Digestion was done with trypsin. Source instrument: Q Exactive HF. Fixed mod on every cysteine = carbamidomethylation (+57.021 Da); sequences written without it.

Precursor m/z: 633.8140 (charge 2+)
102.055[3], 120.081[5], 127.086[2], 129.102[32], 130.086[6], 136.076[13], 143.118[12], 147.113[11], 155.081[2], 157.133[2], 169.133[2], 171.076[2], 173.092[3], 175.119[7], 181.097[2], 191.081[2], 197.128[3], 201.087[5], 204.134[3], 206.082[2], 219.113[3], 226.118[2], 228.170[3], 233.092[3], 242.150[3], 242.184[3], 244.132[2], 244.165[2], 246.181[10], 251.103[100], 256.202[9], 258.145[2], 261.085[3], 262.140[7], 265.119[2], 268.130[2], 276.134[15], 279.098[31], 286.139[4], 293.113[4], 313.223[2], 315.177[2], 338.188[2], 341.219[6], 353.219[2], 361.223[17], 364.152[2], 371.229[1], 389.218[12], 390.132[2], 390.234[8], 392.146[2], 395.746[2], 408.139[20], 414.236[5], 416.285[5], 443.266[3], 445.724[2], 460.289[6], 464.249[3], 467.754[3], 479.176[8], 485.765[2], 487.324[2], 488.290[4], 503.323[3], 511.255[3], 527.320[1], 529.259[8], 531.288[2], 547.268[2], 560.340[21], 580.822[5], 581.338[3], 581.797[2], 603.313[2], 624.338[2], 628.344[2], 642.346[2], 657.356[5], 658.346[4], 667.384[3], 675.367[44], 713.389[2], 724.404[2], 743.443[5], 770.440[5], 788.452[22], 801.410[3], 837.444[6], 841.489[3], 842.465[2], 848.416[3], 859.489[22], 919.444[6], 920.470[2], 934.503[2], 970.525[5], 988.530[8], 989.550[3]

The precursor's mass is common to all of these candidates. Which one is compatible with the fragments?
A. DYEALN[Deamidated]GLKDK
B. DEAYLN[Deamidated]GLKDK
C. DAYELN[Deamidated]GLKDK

Option A, DYEALN[Deamidated]GLKDK.

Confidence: 0.99
Matched peaks:
| m/z | ion |
|---|---|
| 251.103 | a2 |
| 675.367 | y6 |
| 129.102 | y1-H2O |
| 279.098 | b2 |
| 788.452 | y7 |
| 859.489 | y8 |
| 560.340 | y5 |
| 408.139 | b3 |
| 136.076 | imm(Y) |
| 147.113 | y1 |
| 988.530 | y9 |
| 390.234 | y3 |
| 479.176 | b4 |
| 262.140 | y2 |
| 130.086 | y1-NH3 |
| 970.525 | y9-H2O |
| 201.087 | internal EA |
| 414.236 | internal N[Deamidated]GLK |
| 657.356 | y6-H2O |
| 770.440 | y7-H2O |
| 293.113 | internal YE |
| 286.139 | internal LN[Deamidated]G |
| 658.346 | y6-NH3 |
| 102.055 | imm(E) |
| 242.184 | internal LK |
| 173.092 | internal EA-CO |
| 503.323 | y4 |
| 261.085 | b2-H2O |
| 364.152 | internal YEA |
| 485.765 | y9-H2O++ |
| 244.132 | y2-H2O |
| 390.132 | b3-H2O |
| 338.188 | y6++ |
| 842.465 | y8-NH3 |
| 265.119 | internal YE-CO |